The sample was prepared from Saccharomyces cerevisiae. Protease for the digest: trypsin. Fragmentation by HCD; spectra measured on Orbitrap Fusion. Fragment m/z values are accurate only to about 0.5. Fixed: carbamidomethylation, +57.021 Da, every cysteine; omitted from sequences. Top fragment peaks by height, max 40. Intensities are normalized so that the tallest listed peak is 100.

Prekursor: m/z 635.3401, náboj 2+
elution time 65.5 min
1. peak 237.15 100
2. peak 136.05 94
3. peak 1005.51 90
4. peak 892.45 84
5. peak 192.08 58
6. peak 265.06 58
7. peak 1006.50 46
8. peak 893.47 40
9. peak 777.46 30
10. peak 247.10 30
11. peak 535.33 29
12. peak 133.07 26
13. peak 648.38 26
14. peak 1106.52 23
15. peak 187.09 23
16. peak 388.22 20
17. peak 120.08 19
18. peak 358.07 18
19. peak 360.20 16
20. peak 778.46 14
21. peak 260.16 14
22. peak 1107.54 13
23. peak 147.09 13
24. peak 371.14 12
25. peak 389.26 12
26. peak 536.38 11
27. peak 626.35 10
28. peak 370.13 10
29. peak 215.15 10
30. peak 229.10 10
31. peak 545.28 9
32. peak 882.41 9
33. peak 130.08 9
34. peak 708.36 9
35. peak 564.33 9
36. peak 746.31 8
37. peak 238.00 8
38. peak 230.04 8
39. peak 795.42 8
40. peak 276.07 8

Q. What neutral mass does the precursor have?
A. M = (m/z − 1.00728) × 2 = 1268.666 Da.

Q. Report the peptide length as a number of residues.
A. The peptide has 10 residues.

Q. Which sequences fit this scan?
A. YTIDELFQLK
Conf.: 0.99

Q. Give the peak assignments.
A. {"F immonium": 120.08, "y(1)-NH3": 130.08, "y(1)": 147.09, "a(2)": 237.15, "b(2)-H2O": 247.10, "y(2)": 260.16, "b(2)": 265.06, "b(3)-H2O": 360.20, "y(3)-H2O": 370.13, "y(3)-NH3": 371.14, "y(3)": 388.22, "y(4)": 535.33, "y(4) isotope": 536.38, "precursor-H2O^2+": 626.35, "y(5)": 648.38, "y(6)": 777.46, "y(6) isotope": 778.46, "b(7)": 882.41, "y(7)": 892.45, "y(7) isotope": 893.47, "y(8)": 1005.51, "y(8) isotope": 1006.50, "y(9) or b(9)-NH3": 1106.52}

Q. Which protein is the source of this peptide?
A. Cap-associated protein CAF20 (CAF20, P12962), residues 4 to 13.